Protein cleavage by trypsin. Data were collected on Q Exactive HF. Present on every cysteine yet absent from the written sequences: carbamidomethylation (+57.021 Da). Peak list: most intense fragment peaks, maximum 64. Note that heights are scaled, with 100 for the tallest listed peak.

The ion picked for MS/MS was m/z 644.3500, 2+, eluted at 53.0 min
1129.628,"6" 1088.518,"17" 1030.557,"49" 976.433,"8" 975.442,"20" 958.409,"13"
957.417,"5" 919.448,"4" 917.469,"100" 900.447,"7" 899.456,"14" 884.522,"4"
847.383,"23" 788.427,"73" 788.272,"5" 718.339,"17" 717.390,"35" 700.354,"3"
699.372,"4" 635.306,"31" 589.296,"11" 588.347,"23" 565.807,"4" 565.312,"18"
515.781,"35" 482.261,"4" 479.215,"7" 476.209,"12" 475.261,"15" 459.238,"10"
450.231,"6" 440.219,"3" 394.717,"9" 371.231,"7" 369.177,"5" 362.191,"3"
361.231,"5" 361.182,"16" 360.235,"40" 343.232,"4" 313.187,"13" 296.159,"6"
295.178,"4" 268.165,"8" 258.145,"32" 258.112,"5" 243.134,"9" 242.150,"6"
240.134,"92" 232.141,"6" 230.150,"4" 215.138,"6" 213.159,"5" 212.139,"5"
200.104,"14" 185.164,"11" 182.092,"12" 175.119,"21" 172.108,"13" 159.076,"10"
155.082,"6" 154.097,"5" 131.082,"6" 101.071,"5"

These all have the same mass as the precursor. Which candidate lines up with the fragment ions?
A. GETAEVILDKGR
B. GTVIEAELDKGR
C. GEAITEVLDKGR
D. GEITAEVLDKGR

Candidate B.

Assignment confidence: confident
Ion assignments: 131.082 a2, 159.076 b2, 175.119 y1, 185.164 int(VI-CO), 213.159 int(VI), 215.138 int(IE-CO), 230.150 a3, 232.141 y2, 240.134 b3-H2O, 243.134 int(IE), 258.145 b3, 343.232 a4, 360.235 y3, 371.231 b4, 394.717 y7++, 450.231 y8-H2O++, 459.238 y8++, 475.261 y4, 482.261 b5-H2O, 515.781 y9++, 565.312 y10++, 588.347 y5, 699.372 y6-H2O, 700.354 b7, 717.390 y6, 788.427 y7, 899.456 y8-H2O, 900.447 y8-NH3, 917.469 y8, 1030.557 y9, 1129.628 y10
Looks chimeric with: QAIQEEIDADR, charge 2, m/z 644.32; its peaks: 200.104 b2, 313.187 b3, 361.182 y3, 476.209 y4, 589.296 y5, 718.339 y6, 847.383 y7, 975.442 y8, 1088.518 y9